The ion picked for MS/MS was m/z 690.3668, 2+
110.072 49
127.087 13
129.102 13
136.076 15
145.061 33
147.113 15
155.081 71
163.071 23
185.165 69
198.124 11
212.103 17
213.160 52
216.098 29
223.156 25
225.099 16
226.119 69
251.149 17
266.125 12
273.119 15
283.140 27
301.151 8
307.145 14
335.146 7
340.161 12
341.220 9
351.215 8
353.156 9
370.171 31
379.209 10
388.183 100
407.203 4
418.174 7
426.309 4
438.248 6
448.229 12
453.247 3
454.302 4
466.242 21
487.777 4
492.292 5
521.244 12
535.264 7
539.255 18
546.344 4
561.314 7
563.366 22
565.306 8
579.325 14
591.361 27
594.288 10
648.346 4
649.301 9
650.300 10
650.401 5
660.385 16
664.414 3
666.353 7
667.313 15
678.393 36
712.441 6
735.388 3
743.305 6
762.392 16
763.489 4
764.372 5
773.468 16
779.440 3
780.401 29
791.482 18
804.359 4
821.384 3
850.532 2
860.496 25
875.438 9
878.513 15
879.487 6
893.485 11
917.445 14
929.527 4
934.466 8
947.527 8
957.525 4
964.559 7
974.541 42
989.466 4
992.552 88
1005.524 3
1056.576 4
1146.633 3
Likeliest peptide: VLLGAHSLSNPGAGS - 0.99
Chemical formula: C59H98N18O20
Calculated monoisotopic mass: 1378.7205 Da
Share of listed intensity explained: 68%
Backbone bonds with an ion: 9 of 14
Stretches of unproven order: V1-L2, L3-A5, P11-G12, G14-S15
Explained peaks: y2 = 163.071; y5 = 388.183; b2 = 213.160; b5 = 454.302; b6 = 591.361; b7 = 678.393; b8 = 791.482; b9 = 878.513; b10 = 992.552; b12 = 1146.633; y2-18 = 145.061; y3-18 = 216.098; y4-18 = 273.119; y5-18 = 370.171; b7-18 = 660.385; b8-18 = 773.468; b9-18 = 860.496; b10-18 = 974.541; b10-18^2+ = 487.777; b12-17^2+ = 565.306; a2 = 185.165; a5 = 426.309; a6 = 563.366; a7 = 650.401; a10 = 964.559; int PG-28 = 127.087; int PG = 155.081; int NP = 212.103; int HS = 225.099; int PGA = 226.119; int GAH = 266.125; int PGAG = 283.140; int NPGA = 340.161; int GAHS = 353.156; int LGAH = 379.209; H immonium = 110.072

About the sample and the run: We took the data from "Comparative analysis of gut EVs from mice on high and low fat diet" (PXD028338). Sample: Mus musculus. Recorded for this sample: material: small intestine-derived extracellular vesicles; treatment: high-fat diet; extract: ultracentrifugation and sucrose cushion EV pellet. The digest was prepared with trypsin. What were the spectra measured on? Q Exactive HF.